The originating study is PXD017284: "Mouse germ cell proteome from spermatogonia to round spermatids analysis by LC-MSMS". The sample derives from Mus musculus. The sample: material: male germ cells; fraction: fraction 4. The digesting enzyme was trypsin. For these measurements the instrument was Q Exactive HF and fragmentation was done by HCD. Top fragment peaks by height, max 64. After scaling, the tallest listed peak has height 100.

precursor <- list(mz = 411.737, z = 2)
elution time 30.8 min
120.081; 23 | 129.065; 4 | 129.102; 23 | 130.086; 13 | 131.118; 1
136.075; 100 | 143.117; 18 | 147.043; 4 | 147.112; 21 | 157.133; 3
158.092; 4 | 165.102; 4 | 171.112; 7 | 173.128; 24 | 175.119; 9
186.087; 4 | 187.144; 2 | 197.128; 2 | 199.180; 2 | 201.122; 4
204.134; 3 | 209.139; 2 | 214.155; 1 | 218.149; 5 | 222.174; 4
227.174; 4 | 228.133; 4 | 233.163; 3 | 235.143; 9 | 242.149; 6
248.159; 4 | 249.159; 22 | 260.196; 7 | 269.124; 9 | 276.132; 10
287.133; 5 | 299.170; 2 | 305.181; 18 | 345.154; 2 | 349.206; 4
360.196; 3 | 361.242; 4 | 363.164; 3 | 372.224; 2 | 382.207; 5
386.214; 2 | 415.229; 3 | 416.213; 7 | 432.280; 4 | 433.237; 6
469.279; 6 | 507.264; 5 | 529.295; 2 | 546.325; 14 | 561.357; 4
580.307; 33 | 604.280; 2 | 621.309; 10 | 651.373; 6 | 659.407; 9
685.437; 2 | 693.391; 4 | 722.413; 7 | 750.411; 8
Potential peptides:
1. YLNATLK [99%]
Modifications: none | Theoretical neutral mass: 821.4647 Da | Intensity explained: 43% | Backbone bonds with an ion: 6 of 6 | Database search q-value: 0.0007 | Species: Mus musculus
Identified fragments: 129.102 y1-H2O+, 130.086 y1-NH3+, 136.075 Imm-Y, 147.112 y1+, 249.159 a2+, 260.196 y2+, 269.124 internal NAT-H2O, 287.133 internal NAT, 299.170 internal LNA, 361.242 y3+, 432.280 y4+, 529.295 y5-NH3+, 546.325 y5+, 659.407 y6+